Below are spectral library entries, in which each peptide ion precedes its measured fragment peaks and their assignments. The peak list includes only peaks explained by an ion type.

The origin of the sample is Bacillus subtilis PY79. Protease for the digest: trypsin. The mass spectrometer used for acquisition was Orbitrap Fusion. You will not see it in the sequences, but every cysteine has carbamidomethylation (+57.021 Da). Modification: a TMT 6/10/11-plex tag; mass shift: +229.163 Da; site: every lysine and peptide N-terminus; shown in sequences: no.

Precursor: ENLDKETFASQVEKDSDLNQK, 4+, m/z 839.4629
230.171, 999 <whole tag>; 331.219, 118 <a1>; 359.215, 144 <b1>; 376.277, 281 <y1>; 473.258, 105 <b2>; 504.337, 99 <y2>
618.381, 132 <y3>; 701.372, 396 <b4>; 731.467, 275 <y4>; 933.527, 201 <y6>; 1048.557, 105 <y7>; 1159.681, 89 <a6>
1187.674, 163 <b6>; 1288.724, 98 <b7>; 1407.799, 152 <a8>; 1435.792, 186 <b8>; 1506.828, 143 <b9>; 1593.864, 126 <b10>
1693.933, 97 <a11>; 1721.922, 191 <b11>; 2422.320, 125 <b15>; 2624.386, 226 <b17>; 2654.477, 141 <y17>; 3354.837, 814 <prec>
Estimated probability: 99%